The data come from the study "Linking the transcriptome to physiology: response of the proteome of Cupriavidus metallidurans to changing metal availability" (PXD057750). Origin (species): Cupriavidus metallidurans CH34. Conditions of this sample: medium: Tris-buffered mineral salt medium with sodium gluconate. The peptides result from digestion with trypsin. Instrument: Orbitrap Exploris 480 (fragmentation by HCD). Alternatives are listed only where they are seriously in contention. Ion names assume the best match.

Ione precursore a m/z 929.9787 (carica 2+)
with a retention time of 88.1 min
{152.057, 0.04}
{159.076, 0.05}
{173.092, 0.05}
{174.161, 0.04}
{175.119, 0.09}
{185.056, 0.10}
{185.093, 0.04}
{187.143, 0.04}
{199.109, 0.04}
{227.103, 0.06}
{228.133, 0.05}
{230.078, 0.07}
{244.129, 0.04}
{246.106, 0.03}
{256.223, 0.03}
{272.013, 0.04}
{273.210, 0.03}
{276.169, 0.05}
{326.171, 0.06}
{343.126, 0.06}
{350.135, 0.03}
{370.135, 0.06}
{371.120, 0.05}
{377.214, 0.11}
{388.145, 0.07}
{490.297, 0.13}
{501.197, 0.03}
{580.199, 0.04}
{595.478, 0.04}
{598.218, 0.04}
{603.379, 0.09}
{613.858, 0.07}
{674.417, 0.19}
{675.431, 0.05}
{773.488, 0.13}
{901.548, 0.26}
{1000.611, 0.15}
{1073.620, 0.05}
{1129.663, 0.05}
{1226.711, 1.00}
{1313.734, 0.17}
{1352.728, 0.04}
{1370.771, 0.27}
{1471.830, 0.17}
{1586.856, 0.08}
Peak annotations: [(175.119, "y1+"), (276.169, "y2+"), (377.214, "y3+"), (490.297, "y4+"), (603.379, "y5+"), (674.417, "y6+"), (773.488, "y7+"), (901.548, "y8+"), (1000.611, "y9+"), (1129.663, "y10+"), (1226.711, "y11+"), (613.858, "y11++"), (1313.734, "y12+"), (1370.771, "y13+"), (1471.830, "y14+"), (1586.856, "y15+"), (159.076, "b2+"), (388.145, "b4+"), (1352.728, "y13-H2O+"), (370.135, "b4-H2O+"), (371.120, "b4-NH3+"), (185.093, "internal SP"), (199.109, "internal PE-CO"), (227.103, "internal PE"), (228.133, "internal VQ"), (230.078, "internal ND"), (246.106, "internal TGS"), (326.171, "internal PEV")]
Rank 1: GTNDTGSPEVQVALLTTR (99%)
Modifications: none | Formula: C77H131N23O30 | Monoisotopic mass: 1857.9432 Da | Mass error: -0.2 ppm | Explained intensity: 83% | Backbone bonds with an ion: 16 of 17 | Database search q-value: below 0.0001 | Protein match: Small ribosomal subunit protein uS15 (rpsO, Q1LPW9)